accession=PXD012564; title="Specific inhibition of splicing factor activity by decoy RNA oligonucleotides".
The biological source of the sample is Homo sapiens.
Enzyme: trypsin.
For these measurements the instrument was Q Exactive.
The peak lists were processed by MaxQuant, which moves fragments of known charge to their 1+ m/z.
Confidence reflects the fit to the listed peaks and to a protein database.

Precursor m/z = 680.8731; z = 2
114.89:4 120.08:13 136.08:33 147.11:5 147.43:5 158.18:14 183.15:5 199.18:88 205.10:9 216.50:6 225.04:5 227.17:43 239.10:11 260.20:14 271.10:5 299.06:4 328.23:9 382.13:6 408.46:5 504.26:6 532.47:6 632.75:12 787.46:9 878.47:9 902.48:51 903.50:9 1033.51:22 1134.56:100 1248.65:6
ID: ILTMDGLIEDIK, 0.99
Modified residues: none | Monoisotopic mass: 1359.7320 Da | Precursor mass error: -0.2 ppm | Matched intensity: 68% | Bond coverage: 7 of 11 | Neutral mass: 1359.732 Da
Annotation:
147.11 y1
260.20 y2
504.26 y4
787.46 y7
902.48 y8
1033.51 y9
1134.56 y10
227.17 b2
328.23 b3
199.18 a2